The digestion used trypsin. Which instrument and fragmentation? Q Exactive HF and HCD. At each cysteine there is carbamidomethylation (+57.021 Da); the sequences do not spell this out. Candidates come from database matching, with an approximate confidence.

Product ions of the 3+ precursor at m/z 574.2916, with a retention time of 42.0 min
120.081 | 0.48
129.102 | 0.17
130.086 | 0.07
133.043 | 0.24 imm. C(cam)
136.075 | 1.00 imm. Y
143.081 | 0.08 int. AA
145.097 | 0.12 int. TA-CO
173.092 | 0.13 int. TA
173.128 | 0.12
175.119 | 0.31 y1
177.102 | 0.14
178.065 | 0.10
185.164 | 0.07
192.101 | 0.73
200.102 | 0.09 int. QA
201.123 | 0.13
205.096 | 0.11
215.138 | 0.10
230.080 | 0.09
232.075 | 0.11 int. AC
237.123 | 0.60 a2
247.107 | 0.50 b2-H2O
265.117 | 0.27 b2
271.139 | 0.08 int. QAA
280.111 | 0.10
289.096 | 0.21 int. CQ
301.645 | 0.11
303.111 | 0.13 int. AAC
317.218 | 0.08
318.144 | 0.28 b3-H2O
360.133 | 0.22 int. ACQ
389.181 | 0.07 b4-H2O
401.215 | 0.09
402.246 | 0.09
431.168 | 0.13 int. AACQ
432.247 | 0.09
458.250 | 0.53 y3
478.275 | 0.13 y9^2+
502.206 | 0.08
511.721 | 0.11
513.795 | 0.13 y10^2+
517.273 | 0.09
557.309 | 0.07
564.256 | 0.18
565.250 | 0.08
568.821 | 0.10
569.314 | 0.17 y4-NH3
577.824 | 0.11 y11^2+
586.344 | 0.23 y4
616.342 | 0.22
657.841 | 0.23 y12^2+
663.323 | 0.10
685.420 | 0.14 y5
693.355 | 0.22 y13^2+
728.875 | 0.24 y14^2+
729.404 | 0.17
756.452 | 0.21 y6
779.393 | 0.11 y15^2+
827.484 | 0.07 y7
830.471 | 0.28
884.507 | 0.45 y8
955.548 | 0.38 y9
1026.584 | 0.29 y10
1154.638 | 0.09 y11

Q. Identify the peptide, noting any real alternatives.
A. YTAACQAAGAAVKPWR
P(correct): 99%

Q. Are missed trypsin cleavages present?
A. None were missed.